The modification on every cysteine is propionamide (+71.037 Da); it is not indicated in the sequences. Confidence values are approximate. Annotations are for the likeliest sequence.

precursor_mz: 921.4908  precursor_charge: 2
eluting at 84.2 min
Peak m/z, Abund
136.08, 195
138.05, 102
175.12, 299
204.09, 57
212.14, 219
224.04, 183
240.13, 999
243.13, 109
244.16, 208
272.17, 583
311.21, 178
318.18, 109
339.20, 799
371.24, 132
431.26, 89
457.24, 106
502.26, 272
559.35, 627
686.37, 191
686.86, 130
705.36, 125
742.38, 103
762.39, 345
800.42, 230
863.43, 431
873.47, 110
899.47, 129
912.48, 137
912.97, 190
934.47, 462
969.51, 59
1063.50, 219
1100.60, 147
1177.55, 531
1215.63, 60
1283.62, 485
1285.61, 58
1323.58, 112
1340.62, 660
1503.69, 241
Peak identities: y1+ = 175.12; b2+ = 243.13; y5+ = 559.35; y12++ = 686.37; b6+ = 742.38; y14++ = 800.42; y8+ = 873.47; p-H2O++ = 912.48; p-NH3++ = 912.97; b8+ = 969.51; y10+ = 1100.60; y11+ = 1215.63; b11+ = 1283.62
Sequence: LEVERDNLAQDLATVR
Assignment confidence: 90%
Alternative assignments: n/a
Chemical formula: C77H132N24O28
Precursor mass error: +1.5 ppm
Cleavages seen: 7 of 15
Protein match: Glial fibrillary acidic protein (GFAP, P14136)
Residues: 137-152
Taxon: Homo sapiens

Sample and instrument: Species sampled: Homo sapiens. The sample: material: brain tissue, Brodmann area 39; extract: sarkosyl-insoluble fraction; clinical group: corticobasal degeneration. The proteins had been digested by trypsin. Spectra were recorded on Q Exactive HF using HCD fragmentation.